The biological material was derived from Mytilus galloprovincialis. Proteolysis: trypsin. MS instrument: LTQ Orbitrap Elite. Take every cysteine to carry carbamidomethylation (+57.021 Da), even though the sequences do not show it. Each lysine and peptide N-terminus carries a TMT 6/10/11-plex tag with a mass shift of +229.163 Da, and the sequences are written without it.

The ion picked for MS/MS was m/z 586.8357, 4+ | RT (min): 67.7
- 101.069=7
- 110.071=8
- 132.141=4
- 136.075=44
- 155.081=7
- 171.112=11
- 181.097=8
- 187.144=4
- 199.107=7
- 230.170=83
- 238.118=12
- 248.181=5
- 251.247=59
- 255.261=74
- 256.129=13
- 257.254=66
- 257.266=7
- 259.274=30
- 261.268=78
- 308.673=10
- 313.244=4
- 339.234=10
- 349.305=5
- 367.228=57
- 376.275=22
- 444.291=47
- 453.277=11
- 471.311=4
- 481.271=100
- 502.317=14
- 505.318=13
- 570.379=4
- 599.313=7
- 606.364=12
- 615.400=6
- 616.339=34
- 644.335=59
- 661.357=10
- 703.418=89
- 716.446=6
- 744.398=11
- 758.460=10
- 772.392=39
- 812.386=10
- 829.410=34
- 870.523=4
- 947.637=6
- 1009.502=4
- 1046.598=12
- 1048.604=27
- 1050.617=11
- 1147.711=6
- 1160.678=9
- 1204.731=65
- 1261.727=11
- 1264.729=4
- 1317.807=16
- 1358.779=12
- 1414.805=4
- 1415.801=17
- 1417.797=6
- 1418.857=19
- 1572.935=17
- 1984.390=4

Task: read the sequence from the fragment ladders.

Precursor neutral mass is 2343.314 Da (m/z 586.8357, charge state 4+).

Start at 19.018 (water plus a proton) and follow the y series from the C-terminus:
y1 376.275: +357.257 = K(+229.16)
y2 505.318: +129.043 = E
y3 606.364: +101.046 = T
y4 703.418: +97.054 = P
y6 1147.711: +444.293 = a gap that fits K(+229.16) + S (order open)
y7 1204.731: +57.020 = G
y8 1317.807: +113.076 = L/I
y9 1418.857: +101.050 = T
y11 1572.935: +154.078 = a gap that fits G + P (order open)
Subtract the last y ion from the whole peptide (MH+): 771.39 = an open gap

b series (read from the N-terminus; start 1.007, a proton):
b1 367.228: +366.221 = H with the terminal +229.16
b2 481.271: +114.043 = N
b3 644.335: +163.064 = Y
b4 772.392: +128.057 = Q
b5 829.410: +57.018 = G

Joining the ladders at b 829.410 and y 1418.857: 97.06 = P

Partial sequence: HNYQGPTLG[gap 444.293]PTEK. I and L are not distinguished.

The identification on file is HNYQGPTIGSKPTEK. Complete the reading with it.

Gap 444.293 -> SK(+229.16) (444.290)
Whole peptide: calculated 2343.316 Da, measured 2343.314.

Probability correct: 99%
Ions assigned:
b_2	481.27
y_4	703.42
intact tag	230.17
y_7	1204.73
b_3	644.34
b_1	367.23
Y immonium	136.08
b_4	772.39
a_3	616.34
b_5	829.41
y_1	376.28
y_9	1418.86
y_11	1572.94
y_8	1317.81
int GSK	502.32
int GPT	256.13
y_2	505.32
y_3	606.36
int GPT-H2O	238.12
int IG	171.11
a_4	744.40
a_2	453.28
b_5-NH3	812.39
y_10 2+	758.46
a_1	339.23
H immonium	110.07
int PT-H2O	181.10
int GP	155.08
Q immonium	101.07
int PT	199.11
b_9 2+	599.31
int IGSK	615.40
y_6	1147.71
b_7-H2O	1009.50